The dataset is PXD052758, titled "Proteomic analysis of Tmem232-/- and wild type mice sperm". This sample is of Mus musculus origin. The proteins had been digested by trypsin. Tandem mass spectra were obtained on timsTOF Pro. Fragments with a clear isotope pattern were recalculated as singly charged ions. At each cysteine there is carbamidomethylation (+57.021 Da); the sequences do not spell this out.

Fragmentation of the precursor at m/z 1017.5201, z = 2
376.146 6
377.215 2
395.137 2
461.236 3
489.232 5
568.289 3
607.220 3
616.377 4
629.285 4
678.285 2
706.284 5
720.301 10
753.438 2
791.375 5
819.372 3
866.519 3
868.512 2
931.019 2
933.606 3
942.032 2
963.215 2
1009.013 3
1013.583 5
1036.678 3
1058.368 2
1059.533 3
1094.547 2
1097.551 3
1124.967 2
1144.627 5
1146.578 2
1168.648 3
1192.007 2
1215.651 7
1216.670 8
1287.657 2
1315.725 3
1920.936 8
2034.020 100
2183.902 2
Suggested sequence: LPDYCAVAMFIHQLLSR, probability 0.99
PTMs: only the fixed ones
Calculated mass: 2033.0227 Da
Mass error: +1.5 ppm
Protein match: Ectonucleoside triphosphate diphosphohydrolase 2 (Entpd2, O55026)
Protein positions: 395-411
Order not fixed by the main ion series: P2-Y4, C5-A6, Q13-R17
Peak labels: y5 at 616.377; y6 at 753.438; y7 at 866.519; y8 at 1013.583; y9 at 1144.627; y10 at 1215.651; y16 at 1920.936; b4 at 489.232; b6 at 720.301; b7 at 819.372; a4 at 461.236; a7 at 791.375; parent-NH3 2+ at 1009.013; parent at 2034.020; int. YCA at 395.137; int. PDYCA at 607.220; int. PDYCAV at 706.284